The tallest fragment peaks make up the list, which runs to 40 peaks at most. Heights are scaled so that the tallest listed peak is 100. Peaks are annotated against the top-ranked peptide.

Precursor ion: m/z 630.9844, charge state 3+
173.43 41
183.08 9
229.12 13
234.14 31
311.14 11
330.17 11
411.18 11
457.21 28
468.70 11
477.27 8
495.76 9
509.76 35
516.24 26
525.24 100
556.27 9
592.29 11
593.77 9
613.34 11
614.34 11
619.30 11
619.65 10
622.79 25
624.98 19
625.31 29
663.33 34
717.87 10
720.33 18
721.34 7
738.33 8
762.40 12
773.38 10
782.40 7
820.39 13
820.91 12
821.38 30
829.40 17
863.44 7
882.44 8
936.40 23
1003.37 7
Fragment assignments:
234.14,y2 +SK
477.27,y4 +KN[+0.9840]
592.29,y5 +D
663.33,y6 +A
762.40,y7 +V
863.44,y8 +T
717.87,y13(2+)
829.40,b15(2+)
773.38,y14-17(2+)
183.08,b2-18
311.14,b3-18
556.27,b10-18(2+)
820.39,b15-18(2+)
624.98,precursor-18(3+)
625.31,precursor-17(3+)
Possible peptides:
  EAQQTKVDQTVADKN[+0.9840]SK, fairly high
Molecular formula: C77H131N23O32
Theoretical neutral mass: 1889.9330 Da
Share of listed intensity explained: 33%
Cleavages seen: 7 of 16
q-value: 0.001
From protein: Conserved carboxylase domain protein (CLOSTASPAR_05435, C0D837)
Taxon: [Clostridium] asparagiforme
Stretches of unproven order: E1-Q4, T5-Q9, K14-N15, S16-K17

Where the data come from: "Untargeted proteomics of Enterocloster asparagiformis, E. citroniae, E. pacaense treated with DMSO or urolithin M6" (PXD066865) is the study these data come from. Digestion was done with trypsin. The experiment used Orbitrap Fusion as its mass spectrometer.